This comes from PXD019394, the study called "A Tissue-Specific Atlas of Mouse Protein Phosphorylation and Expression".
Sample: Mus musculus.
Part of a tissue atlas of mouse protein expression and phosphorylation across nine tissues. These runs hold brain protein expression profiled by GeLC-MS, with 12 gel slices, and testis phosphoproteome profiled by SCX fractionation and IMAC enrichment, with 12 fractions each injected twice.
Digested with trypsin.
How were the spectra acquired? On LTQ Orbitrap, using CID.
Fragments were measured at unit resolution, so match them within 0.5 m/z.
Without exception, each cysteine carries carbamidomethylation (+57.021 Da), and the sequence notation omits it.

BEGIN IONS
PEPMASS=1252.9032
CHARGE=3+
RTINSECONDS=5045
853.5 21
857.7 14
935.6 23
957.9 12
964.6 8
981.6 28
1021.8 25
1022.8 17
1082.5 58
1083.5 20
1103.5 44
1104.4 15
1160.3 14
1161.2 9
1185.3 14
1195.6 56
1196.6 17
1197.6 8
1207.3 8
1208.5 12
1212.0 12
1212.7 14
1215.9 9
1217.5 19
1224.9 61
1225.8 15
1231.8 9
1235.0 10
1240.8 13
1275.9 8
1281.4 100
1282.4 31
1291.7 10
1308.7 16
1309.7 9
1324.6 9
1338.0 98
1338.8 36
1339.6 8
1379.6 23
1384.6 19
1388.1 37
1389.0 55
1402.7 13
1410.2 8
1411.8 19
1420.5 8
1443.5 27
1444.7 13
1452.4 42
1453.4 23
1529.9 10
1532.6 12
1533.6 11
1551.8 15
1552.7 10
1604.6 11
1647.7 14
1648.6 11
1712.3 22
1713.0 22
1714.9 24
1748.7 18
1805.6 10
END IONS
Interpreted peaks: 853.5 y7 | 981.6 y8 +Q | 1082.5 y9 +T | 1195.6 y10 +L | 1308.7 y11 +I | 1551.8 y13 +NE | 1714.9 y14 +Y | 1411.8 y23^2 | 935.6 b7 | 857.7 b13^2 | 957.9 b15^2 +AE | 1103.5 b17^2 +Q[Deamidated]Y | 1224.9 b19^2 +NE | 1338.0 b21^2 +IL | 1389.0 b22^2 +T | 1713.0 b27^2 | 1748.7 b28^2 +A | 1291.7 y11-NH3 | 1420.5 y12-NH3 | 1083.5 y9 13C | 1196.6 y10 13C | 1309.7 y11 13C | 1552.7 y13 13C
Peptide candidates: {"RHPYFYAPELLYYAEQ[Deamidated]YNEILTQCCAEADK": 0.70, "RHPYFYAPELLYYAEQYN[Deamidated]EILTQCCAEADK": 0.15}
Protein: Albumin (Alb, P07724) | Residues: 169-198 | Measured neutral mass: 3755.688 Da